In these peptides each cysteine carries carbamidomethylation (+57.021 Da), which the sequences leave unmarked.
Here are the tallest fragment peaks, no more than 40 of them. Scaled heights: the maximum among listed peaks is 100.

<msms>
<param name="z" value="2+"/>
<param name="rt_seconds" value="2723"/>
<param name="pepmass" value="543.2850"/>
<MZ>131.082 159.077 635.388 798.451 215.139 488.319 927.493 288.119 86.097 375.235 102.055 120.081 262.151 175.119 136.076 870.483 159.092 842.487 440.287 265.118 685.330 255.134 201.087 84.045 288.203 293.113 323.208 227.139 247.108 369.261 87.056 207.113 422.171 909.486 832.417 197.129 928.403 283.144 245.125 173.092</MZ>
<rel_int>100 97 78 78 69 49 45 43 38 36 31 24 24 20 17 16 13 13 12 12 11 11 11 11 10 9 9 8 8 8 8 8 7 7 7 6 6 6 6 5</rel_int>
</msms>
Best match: SAEYFLLSR
Confidence: 99%
PTMs: none
Molecular formula: C50H76N12O15
Explained intensity: 76%
Backbone bonds with an ion: 7 of 8
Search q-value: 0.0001
From protein: Long-chain-fatty-acid CoA ligase (slr1609, P73004)
Location: 295-303
What each peak is: y1 (175.119) | y2 (262.151) | y3 (375.235) | y4 (488.319) | y5 (635.388) | y6 (798.451) | y7 (927.493) | b2 (159.077) | b3 (288.119) | y2-NH3 (245.125) | y7-H2O (909.486) | a2 (131.082) | int AE-CO (173.092) | int AE (201.087) | int EY-CO (265.118) | int EY (293.113) | Imm-E-H2O (84.045) | Imm-L/I (86.097) | Imm-E (102.055) | Imm-F (120.081) | Imm-Y (136.076)

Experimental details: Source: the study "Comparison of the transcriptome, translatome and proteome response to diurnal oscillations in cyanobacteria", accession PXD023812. The biological material was derived from Synechocystis sp. PCC 6803 substr. GT-I. The sample: strain: PCC 6803 substrain GT-I; material: cells; medium: BG-11; setting: turbidostat photobioreactor, artificial day-night light regime, 7% CO2. Enzymatic digestion was performed using trypsin. The instrument was Q Exactive HF, and the fragmentation method was HCD.